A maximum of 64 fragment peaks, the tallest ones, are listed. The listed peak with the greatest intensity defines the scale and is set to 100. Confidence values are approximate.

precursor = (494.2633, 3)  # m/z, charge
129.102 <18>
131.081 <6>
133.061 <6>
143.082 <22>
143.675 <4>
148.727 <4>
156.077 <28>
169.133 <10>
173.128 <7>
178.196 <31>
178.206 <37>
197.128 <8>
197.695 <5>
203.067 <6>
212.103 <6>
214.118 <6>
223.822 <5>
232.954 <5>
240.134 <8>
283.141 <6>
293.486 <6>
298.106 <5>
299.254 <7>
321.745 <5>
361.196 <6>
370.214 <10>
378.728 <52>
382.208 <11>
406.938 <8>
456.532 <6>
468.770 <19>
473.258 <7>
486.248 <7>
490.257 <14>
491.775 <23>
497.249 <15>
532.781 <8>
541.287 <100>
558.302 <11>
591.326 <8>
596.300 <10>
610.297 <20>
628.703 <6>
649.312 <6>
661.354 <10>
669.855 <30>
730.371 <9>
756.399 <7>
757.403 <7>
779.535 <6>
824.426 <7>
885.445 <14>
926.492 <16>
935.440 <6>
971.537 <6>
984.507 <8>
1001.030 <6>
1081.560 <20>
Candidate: AAGTVPVEGTGEKKH (prob. 90%)
Formula: C63H105N19O22
Calculated mass: 1479.7682 Da
Precursor mass error: -0.1 ppm
Matched intensity: 33%
Cleavages seen: 6 of 14
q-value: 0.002
Observed mass: 1479.768 Da
Annotation: {"143.082": "b2", "156.077": "y1", "283.141": "b4-H2O", "382.208": "b5-H2O", "541.287": "y10++", "669.855": "y13++", "756.399": "y7", "885.445": "y8", "984.507": "y9", "1081.560": "y10"}

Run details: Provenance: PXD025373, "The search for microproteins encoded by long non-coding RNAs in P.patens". The sample under study is from Physcomitrium patens. The sample: material: gametophore; extract: endogenous peptides. Measurement was carried out with no protease digestion. Precursors were fragmented using HCD; instrument: Q Exactive HF.